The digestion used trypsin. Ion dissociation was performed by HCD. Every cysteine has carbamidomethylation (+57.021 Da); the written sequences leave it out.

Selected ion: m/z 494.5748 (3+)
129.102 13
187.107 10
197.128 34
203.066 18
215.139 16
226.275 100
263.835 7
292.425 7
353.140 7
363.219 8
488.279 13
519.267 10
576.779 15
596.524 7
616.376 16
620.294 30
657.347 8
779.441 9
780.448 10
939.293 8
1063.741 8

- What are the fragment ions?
  488.279 → y4
616.376 → y5
779.441 → y6
519.267 → y8^2+
576.779 → y9^2+
620.294 → y10^2+
215.139 → a2

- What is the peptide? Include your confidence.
  ELSDEEYKEALR - very high, 99%

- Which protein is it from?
  EF-hand domain-containing protein (CHLRE_01g016300v5, A0A2K3E5V6, Chlamydomonas reinhardtii), residues 288 to 299.

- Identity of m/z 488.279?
  The annotation at m/z 488.279 is y4, which stands for the last 4 residues (EALR), charge 1+.

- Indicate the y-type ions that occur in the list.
  y4, y5, y6, y8, y9 and y10.

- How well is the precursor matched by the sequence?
  Calculated m/z: 494.5755; error: -1.3 ppm.